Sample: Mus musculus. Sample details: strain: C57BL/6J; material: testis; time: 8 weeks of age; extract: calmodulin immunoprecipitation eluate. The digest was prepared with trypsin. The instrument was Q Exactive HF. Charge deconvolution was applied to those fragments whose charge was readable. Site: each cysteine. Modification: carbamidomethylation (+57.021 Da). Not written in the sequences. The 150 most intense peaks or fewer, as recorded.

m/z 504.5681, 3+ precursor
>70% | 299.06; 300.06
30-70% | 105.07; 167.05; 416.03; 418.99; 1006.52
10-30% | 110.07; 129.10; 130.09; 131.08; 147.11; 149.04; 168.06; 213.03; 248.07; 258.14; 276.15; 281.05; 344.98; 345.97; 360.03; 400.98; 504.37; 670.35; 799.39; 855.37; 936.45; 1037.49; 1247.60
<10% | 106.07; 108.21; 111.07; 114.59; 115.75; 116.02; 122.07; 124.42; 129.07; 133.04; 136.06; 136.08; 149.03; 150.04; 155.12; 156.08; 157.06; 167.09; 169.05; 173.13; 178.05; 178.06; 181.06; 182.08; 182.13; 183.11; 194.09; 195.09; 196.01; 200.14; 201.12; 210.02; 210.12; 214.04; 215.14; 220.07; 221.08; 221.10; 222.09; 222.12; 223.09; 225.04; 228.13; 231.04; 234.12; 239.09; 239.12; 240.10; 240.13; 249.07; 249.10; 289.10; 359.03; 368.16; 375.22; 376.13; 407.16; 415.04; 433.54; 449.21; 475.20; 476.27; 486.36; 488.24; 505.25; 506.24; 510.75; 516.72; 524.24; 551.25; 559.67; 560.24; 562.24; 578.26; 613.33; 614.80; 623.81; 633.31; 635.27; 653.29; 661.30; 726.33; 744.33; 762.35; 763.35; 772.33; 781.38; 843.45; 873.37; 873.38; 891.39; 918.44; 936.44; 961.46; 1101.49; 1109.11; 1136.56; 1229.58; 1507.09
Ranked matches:
1. SCQVTHEGHTVEK (confidence 99%)
Formula: C61H98N20O23S
Calculated monoisotopic mass: 1510.6834 Da
Share of listed intensity explained: 25%
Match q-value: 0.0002
Cleavage: one end was not made by the enzyme
Order not shown by the fragments: S1-C2
Peak annotations: 110.07 [Imm-H]; 936.45 [y8]; 129.10 [y1-H2O]; 248.07 [b2]; 258.14 [y2-H2O]; 147.11 [y1]; 1247.60 [y11-NH3]; 1037.49 [y9]; 130.09 [y1-NH3]; 276.15 [y2]; 670.35 [y6]; 799.39 [y7]; 220.07 [a2]; 1136.56 [y10]; 476.27 [y4]; 623.81 [y11-H2O²⁺]; 133.04 [Imm-C(cam)]; 918.44 [y8-H2O]; 375.22 [y3]; 376.13 [b3]; 368.16 [internal THE]; 510.75 [y9-NH3²⁺]; 613.33 [y5]; 781.38 [y7-H2O]; 475.20 [b4]; 111.07 [Imm-H 13C]; 560.24 [b10-H2O²⁺]; 249.07 [b2 13C]